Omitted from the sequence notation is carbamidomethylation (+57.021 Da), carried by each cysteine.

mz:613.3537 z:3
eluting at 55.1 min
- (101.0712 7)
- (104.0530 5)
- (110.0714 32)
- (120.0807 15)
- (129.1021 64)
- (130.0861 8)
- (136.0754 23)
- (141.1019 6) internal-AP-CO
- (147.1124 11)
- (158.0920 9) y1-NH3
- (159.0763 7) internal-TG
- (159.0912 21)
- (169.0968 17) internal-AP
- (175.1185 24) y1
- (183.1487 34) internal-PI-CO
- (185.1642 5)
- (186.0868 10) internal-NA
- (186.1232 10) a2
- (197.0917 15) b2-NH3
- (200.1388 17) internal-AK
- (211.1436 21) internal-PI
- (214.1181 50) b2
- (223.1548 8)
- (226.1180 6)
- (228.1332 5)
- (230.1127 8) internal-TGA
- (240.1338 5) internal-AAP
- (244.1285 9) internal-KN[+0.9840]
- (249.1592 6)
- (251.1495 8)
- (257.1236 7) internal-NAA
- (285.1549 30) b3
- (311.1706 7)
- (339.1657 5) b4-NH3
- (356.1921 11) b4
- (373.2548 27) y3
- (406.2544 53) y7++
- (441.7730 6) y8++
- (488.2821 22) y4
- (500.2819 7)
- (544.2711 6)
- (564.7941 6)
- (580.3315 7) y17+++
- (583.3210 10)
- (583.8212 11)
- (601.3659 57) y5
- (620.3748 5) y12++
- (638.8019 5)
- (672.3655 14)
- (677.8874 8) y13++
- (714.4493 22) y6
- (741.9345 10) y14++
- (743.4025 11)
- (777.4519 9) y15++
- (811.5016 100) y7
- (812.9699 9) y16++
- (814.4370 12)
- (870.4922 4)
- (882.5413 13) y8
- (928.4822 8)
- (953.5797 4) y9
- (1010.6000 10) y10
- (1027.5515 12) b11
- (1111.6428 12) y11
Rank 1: VNAAKN[+0.9840]KTGAAPIIDVVR - firm
PTMs: deamidation on N6 | Chemical formula: C80H140N24O25 | Monoisotopic mass: 1837.0421 Da | Share of listed intensity explained: 68% | Species: Homo sapiens | Residues the ladder does not order: none

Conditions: Organism of origin: Homo sapiens. Sample details: method: strong cation exchange fractionation; extract: strong cation exchange peptide fraction; fraction: SCX fraction X. Proteolysis was carried out with trypsin. The experiment used HCD for fragmentation.